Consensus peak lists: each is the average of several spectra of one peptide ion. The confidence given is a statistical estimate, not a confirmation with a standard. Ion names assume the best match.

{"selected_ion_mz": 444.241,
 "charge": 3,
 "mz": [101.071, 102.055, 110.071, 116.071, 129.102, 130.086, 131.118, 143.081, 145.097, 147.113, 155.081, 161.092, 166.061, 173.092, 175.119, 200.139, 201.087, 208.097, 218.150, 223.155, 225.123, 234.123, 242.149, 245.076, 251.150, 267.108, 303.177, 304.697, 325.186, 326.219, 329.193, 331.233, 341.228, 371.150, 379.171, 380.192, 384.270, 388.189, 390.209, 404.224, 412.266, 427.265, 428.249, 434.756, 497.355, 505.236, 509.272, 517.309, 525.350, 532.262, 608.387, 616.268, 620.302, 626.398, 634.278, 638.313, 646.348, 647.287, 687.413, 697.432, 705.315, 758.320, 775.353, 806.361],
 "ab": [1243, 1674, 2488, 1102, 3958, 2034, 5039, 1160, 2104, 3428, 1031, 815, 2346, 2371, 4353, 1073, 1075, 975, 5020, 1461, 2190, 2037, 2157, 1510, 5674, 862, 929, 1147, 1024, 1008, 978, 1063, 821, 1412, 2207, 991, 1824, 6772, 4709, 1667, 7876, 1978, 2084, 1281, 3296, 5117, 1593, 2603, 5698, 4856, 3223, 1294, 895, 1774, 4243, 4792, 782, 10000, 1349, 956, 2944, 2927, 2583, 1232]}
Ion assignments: 101.071 [Imm-Q] | 175.119 [y1+] | 303.177 [y2+] | 304.697 [b6-H2O++] | 341.228 [b3+] | 384.270 [a4+] | 390.209 [y3+] | 412.266 [b4+] | 497.355 [a5+] | 505.236 [y4+] | 525.350 [b5+] | 608.387 [b6-H2O+] | 616.268 [y5-H2O+] | 626.398 [b6+] | 634.278 [y5+] | 697.432 [b7+] | 705.315 [y6+] | 806.361 [y7+]
Peptide: RLAAITAQ(+0.98)DSQR, probability 99%
Theoretical neutral mass: 1329.7001 Da
Bonds covered: 9 of 11
Source protein: 5-methyltetrahydropteroyltriglutamate--homocysteine methyltransferase (metE, P25665)
Protein positions: 395-406
Taxon: Escherichia coli

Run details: The sample was sourced from Escherichia coli. Peptide fragmentation: HCD.